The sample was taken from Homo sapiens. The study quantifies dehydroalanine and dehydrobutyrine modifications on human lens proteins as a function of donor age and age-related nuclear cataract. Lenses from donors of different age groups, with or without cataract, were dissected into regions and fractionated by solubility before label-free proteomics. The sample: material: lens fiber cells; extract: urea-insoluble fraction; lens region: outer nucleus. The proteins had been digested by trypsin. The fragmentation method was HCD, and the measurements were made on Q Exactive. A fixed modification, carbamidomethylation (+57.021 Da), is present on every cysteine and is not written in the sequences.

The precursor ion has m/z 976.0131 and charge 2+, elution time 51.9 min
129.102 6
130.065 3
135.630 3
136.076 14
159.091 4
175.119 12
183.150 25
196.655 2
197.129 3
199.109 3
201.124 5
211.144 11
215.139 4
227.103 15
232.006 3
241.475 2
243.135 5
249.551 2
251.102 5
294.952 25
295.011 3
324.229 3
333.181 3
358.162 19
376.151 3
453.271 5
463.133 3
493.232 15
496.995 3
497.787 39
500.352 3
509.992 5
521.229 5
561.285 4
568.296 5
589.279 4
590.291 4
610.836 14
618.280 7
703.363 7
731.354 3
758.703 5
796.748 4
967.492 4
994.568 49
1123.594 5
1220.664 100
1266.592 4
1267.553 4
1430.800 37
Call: LEN(deam)YPIPEPGPNEVLLR
How sure: 99%
Modified residues: deamidation on N3
Elemental formula: C89H139N21O28
Monoisotopic mass: 1950.0098 Da
Precursor mass error: +0.9 ppm
Share of listed intensity explained: 75%
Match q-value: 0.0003
Source protein: Sorbitol dehydrogenase (SORD, Q00796)
Protein positions: 22-38
Neutral mass: 1950.012 Da
Explained peaks: 1220.664 = y11 | 994.568 = y9 | 497.787 = y9^2 | 1430.800 = y13 | 183.150 = int. PI-CO | 358.162 = b3 | 493.232 = a4 | 227.103 = int. PE | 136.076 = imm Y | 610.836 = y11^2 | 175.119 = y1 | 211.144 = int. PI | 618.280 = b5 | 703.363 = a6 | 521.229 = b4 | 243.135 = b2 | 967.492 = precursor-NH3^2 | 215.139 = a2 | 731.354 = b6 | 376.151 = int. N(deam)YP | 500.352 = y4 | 199.109 = int. PE-CO